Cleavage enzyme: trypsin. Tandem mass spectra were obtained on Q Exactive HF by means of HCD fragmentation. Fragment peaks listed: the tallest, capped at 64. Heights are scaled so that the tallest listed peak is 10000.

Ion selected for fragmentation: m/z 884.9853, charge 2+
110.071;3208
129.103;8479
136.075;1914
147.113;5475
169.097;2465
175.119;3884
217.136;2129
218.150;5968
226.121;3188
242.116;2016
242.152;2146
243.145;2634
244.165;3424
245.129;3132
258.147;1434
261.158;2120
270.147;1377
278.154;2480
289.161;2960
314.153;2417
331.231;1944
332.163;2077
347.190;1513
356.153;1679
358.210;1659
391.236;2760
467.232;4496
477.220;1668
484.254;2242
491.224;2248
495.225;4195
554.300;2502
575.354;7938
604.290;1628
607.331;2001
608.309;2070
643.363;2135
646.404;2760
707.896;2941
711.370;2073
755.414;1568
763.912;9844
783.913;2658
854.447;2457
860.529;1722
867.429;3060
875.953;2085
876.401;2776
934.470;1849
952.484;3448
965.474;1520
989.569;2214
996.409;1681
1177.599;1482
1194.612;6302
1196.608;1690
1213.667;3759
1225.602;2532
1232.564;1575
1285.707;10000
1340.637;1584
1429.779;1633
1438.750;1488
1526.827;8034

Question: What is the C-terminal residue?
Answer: Lysine, K.

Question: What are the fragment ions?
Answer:
y1	147.113
y2	218.150
y3	331.231
y5	575.354
y6	646.404
y8	860.529
y9	989.569
y12	1285.707
y12^2	643.363
y14	1429.779
y15	1526.827
y15^2	763.912
b2	243.145
b5	484.254
b12	1194.612
b14	1438.750
y1-H2O	129.103
y15-NH3^2	755.414
b2-NH3	226.121
b5-NH3	467.232
b12-NH3	1177.599
b14-NH3^2	711.370
int(PA)	169.097
int(PGS)	242.116
int(PF)	245.129
int(FI)	261.158

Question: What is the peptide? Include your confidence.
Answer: KNPGSPAQETLAPFIAK
Probability: 0.99

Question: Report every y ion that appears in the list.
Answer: y1, y2, y3, y5, y6, y8, y9, y12, y14 and y15.

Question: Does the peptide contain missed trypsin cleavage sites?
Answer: 1: after K1.

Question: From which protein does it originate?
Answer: Zinc finger protein 185 with LIM domain (ZNF185, A0A3Q1MPD6), residues 202 to 218.